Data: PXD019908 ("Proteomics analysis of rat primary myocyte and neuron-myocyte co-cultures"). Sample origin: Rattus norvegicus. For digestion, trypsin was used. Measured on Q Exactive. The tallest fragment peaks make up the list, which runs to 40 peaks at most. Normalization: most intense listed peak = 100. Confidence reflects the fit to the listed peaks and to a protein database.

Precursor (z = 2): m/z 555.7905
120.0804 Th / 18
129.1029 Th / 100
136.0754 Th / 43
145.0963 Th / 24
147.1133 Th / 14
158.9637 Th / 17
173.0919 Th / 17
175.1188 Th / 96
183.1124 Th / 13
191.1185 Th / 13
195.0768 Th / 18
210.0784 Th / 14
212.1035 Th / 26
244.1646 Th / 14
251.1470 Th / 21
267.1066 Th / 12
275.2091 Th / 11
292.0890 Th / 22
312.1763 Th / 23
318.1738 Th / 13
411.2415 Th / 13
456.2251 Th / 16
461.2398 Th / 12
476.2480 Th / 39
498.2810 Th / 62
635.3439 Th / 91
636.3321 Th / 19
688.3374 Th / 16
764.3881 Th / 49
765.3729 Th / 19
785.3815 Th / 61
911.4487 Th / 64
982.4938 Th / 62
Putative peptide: KAFEHSVHR
P(correct): 99%
Modifications: none
Chemical formula: C49H75N17O13
Calculated mass: 1109.5730 Da
Intensity explained: 54%
Bonds covered: 8 of 8
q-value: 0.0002
Neutral mass: 1109.566 Da
Explained peaks:
120.0804 → immonium F
175.1188 → y1
183.1124 → b2-NH3
267.1066 → int EH
312.1763 → y2
318.1738 → y5 2+
411.2415 → y3
456.2251 → y7 2+
476.2480 → b4
498.2810 → y4
635.3439 → y5
764.3881 → y6
911.4487 → y7
982.4938 → y8